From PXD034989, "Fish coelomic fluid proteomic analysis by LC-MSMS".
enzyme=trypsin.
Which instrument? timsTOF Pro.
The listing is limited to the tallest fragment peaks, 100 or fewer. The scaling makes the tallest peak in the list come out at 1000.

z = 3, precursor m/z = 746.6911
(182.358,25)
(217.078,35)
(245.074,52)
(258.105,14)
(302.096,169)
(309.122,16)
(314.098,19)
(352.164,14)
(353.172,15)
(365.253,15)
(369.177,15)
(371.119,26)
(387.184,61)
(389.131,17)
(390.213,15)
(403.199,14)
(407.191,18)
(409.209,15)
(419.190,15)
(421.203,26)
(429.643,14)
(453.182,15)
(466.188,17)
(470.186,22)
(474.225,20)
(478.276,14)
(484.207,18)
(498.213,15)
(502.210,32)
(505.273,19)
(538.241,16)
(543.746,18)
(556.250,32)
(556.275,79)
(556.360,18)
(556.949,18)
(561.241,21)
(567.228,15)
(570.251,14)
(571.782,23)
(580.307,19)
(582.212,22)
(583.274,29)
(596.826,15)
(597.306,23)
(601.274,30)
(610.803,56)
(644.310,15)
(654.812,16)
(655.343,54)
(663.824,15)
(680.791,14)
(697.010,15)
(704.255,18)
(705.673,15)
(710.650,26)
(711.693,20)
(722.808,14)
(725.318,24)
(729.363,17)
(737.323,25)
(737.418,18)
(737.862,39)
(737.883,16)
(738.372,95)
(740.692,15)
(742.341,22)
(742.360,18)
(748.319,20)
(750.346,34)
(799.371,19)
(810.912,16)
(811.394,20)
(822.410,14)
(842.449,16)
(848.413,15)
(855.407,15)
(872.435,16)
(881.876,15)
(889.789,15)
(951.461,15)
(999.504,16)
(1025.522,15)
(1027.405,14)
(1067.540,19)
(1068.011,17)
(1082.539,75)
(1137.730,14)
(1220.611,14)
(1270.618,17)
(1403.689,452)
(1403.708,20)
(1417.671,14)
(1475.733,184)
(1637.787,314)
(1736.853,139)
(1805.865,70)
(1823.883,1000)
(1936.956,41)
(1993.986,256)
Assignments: 409.209 -> y3; 556.275 -> y4; 655.343 -> y5; 1025.522 -> y8; 1082.539 -> y9; 1403.689 -> y12; 737.862 -> y13^2; 1637.787 -> y14; 1736.853 -> y15; 1823.883 -> y16; 1936.956 -> y17; 1993.986 -> y18; 245.074 -> b2; 302.096 -> b3; 502.210 -> b5; 601.274 -> b6; 663.824 -> b13^2; 729.363 -> y13-17^2; 1805.865 -> y16-18; 484.207 -> b5-18; 583.274 -> b6-18; 654.812 -> b13-18^2; 217.078 -> a2; 740.692 -> p-18^3; 258.105 -> internal-QE; 387.184 -> internal-EGIS; 419.190 -> internal-YAPS; 421.203 -> internal-SVYA
Likeliest peptide: DEGISVYAPSHGLQEVFFDK (99%)
Mods: none; Calculated mass: 2237.0641 Da; Precursor mass error: -5.6 ppm; Share of listed intensity explained: 66%; Bond coverage: 13 of 19; Observed mass: 2237.051 Da; Residues whose order the peaks leave open: D1-E2, P9-H11, Q14-E15, F18-K20